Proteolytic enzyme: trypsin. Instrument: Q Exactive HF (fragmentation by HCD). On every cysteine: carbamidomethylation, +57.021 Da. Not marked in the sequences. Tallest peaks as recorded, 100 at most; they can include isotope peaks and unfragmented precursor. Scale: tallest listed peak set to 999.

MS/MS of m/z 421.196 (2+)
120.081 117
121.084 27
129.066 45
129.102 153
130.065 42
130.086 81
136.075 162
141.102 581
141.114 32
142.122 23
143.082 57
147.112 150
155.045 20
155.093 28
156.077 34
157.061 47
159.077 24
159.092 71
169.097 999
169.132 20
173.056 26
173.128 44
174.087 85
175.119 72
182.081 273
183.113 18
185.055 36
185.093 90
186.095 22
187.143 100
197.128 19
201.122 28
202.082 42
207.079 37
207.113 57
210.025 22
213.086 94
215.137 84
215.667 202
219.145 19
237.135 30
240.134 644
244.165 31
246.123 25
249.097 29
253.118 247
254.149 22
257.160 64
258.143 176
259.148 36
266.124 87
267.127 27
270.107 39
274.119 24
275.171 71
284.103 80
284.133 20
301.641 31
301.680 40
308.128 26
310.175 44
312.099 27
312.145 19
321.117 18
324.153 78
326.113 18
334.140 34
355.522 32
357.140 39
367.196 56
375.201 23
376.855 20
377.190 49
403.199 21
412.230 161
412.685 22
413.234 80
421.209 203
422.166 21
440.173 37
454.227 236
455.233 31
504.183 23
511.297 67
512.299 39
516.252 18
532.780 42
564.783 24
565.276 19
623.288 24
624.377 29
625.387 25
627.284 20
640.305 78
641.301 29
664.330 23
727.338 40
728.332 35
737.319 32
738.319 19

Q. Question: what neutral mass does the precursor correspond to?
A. 840.377 Da, i.e. (m/z − 1.00728) × 2.

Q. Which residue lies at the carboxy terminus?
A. Lysine (K)

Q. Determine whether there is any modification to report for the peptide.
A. No, none.

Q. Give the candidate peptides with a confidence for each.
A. NSWSGYK
Posterior probability: 99%

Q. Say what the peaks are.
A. 147.11 = y1; 310.18 = y2; 367.20 = y3; 454.23 = y4; 640.31 = y5; 727.34 = y6; 202.08 = b2; 129.10 = y1-H2O; 130.09 = y1-NH3; 312.15 = y5-NH3++; 185.06 = b2-NH3; 174.09 = a2; 412.69 = precursor-NH3++; 136.08 = immonium Y; 159.09 = immonium W; 455.23 = y4 M+1